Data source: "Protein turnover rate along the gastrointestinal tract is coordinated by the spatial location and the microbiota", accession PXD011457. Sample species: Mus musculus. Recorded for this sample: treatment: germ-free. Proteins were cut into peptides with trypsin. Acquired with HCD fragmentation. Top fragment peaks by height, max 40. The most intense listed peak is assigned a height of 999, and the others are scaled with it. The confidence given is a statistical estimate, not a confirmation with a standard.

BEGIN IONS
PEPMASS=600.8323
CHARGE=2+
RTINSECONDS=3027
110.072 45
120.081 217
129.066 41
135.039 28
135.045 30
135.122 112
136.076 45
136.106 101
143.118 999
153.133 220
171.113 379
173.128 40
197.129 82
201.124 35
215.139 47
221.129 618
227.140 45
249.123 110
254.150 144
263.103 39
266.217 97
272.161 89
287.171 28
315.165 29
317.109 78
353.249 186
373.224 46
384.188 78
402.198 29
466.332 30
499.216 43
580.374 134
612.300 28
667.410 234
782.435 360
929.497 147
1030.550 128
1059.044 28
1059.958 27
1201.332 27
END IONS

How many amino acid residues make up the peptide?
It has 12 residues.

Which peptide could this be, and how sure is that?
GITFDSGGISIK(+6) [very strong, 99%]

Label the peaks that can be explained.
y1 153.133, y2 266.217, y3 353.249, y4 466.332, y6 580.374, y7 667.410, y8 782.435, y9 929.497, y10 1030.550, b2 171.113, b3 272.161, y1-H2O 135.122, y1-NH3 136.106, b3-H2O 254.150, a2 143.118, int. IS-CO 173.128, int. IT-H2O 197.129, int. IS 201.124, int. IT 215.139, int. TF-CO 221.129, int. TF 249.123, int. FD 263.103, int. SGGI 315.165, int. DSGG 317.109, immonium F 120.081

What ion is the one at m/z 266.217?
The ion y2 gives the peak at m/z 266.217; it corresponds to the last 2 residues (IK), charge 1+.

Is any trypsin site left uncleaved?
Zero.

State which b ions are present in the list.
b2 and b3.

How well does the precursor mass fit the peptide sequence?
theoretical_mz=600.8319; error=+0.6 ppm.